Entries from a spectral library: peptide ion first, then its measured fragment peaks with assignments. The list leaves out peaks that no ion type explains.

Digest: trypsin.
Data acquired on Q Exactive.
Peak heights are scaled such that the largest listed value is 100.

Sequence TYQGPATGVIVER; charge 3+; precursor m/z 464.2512
175.119; 43 "y1"
185.165; 13 "internal VI-CO"
201.124; 19 "internal VE-CO"
213.160; 8 "internal VI"
226.119; 7 "internal GPA"
229.117; 6 "internal VE"
237.124; 59 "a2"
265.119; 11 "b2"
287.136; 10 "y2-NH3"
304.162; 24 "y2"
327.168; 6 "internal GPAT"
403.231; 76 "y3"
450.199; 11 "b4"
516.315; 100 "y4"
615.385; 15 "y5"
672.405; 37 "y6"
773.452; 12 "y7"
Probability: 99%

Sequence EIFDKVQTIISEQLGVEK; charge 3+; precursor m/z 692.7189
201.124; 18 "internal IS"
215.140; 94 "a2"
217.082; 10 "internal SE"
243.134; 24 "b2"
244.131; 10 "internal DK"
258.145; 19 "y2-H2O"
263.103; 15 "internal FD"
276.156; 17 "y2"
345.141; 14 "internal SEQ"
375.225; 10 "y3"
376.189; 12 "internal IFD"
432.246; 45 "y4"
472.252; 12 "b8-H2O++"
490.267; 15 "internal FDKV"
545.332; 26 "y5"
656.363; 13 "y6-NH3"
673.388; 20 "y6"
714.385; 17 "b6-H2O"
802.431; 26 "y7"
842.445; 10 "b7-H2O"
889.465; 100 "y8"
943.491; 29 "b8-H2O"
961.500; 18 "b8"
1002.549; 74 "y9"
1056.576; 11 "b9-H2O"
Probability: 99%